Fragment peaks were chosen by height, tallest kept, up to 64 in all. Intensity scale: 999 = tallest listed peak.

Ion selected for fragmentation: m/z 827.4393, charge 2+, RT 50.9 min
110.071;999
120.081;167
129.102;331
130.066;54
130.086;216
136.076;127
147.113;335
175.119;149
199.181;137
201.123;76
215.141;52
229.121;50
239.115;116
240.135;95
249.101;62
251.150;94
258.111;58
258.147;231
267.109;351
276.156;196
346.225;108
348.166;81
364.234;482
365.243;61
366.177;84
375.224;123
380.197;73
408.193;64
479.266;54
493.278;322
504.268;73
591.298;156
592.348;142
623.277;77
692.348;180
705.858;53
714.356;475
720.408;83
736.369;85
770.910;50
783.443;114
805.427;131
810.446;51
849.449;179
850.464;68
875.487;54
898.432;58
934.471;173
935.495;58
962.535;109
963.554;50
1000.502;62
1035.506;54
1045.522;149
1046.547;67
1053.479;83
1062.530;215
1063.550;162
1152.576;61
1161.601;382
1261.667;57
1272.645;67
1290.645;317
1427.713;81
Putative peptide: LLHEVQELTSEVEK - firm, 99%
Mods: none
Matched intensity: 78%
Bonds covered: 12 of 13
From protein: Dynactin subunit 2 (DCTN2, A0A5F9CQD4)
Position in protein: 111-124
Taxon: Oryctolagus cuniculus
Matched peaks: 110.071 [Imm-H]; 364.234 [b3]; 714.356 [y12^2]; 1161.601 [y10]; 267.109 [int HE]; 147.113 [y1]; 129.102 [y1-H2O]; 493.278 [b4]; 1290.645 [y11]; 258.147 [y2-H2O]; 130.086 [y1-NH3]; 1062.530 [y9]; 276.156 [y2]; 692.348 [y6]; 849.449 [b7]; 934.471 [y8]; 591.298 [y5]; 592.348 [b5]; 199.181 [a2]; 805.427 [y7]; 375.224 [y3]; 239.115 [int HE-CO]; 962.535 [b8]; 346.225 [b3-H2O]; 251.150 [int LH]; 366.177 [int HEV]; 720.408 [b6]; 348.166 [int HEV-H2O]; 1427.713 [y12]; 201.123 [int EV-CO]; 504.268 [y4]; 1272.645 [y11-H2O]; 1046.547 [b9-NH3]; 249.101 [int HE-H2O]; 258.111 [int QE]; 479.266 [int LHEV]; 215.141 [int LT]; 229.121 [int EV]

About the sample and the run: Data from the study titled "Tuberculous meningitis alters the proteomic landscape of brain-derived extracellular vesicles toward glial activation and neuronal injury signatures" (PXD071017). The sample originates from Oryctolagus cuniculus. Experimental condition: material: brain-derived extracellular vesicles. The peptides come from proteins digested with trypsin. Which instrument? Orbitrap Exploris 240.